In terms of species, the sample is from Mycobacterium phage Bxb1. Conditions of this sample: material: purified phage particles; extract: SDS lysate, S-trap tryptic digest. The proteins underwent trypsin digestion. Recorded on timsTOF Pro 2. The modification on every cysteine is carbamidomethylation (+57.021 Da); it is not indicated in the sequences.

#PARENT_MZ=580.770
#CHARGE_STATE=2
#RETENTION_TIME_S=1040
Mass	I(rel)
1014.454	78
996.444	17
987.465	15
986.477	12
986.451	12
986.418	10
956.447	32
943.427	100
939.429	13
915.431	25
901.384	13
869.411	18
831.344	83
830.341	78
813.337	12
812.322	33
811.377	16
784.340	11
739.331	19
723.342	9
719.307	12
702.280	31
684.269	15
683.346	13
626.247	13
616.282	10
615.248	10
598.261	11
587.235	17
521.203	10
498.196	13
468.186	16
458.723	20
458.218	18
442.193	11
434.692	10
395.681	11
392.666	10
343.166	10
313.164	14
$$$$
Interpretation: GFSADHSQIAQ
Est. probability: 99%
Lower-ranked matches: n/a
Elemental formula: C49H73N15O18 | Calculated monoisotopic mass: 1159.5258 Da | Bond coverage: 8 of 10 | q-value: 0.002 | Protein: Major capsid protein (14, Q9B0A7) | Specificity: one end was not made by the enzyme | Order not fixed by the main ion series: G1-F2, A4-D5
Labelled peaks: 468.186 -> int DHSQ, 615.248 -> b(6), 683.346 -> y(6), 684.269 -> b(7)-H2O, 702.280 -> b(7), 812.322 -> b(8)-H2O, 830.341 -> b(8), 831.344 -> b(8) 13C, 869.411 -> y(8), 915.431 -> a(9), 939.429 -> y(9)-NH3, 943.427 -> b(9), 956.447 -> y(9), 996.444 -> b(10)-H2O, 1014.454 -> b(10)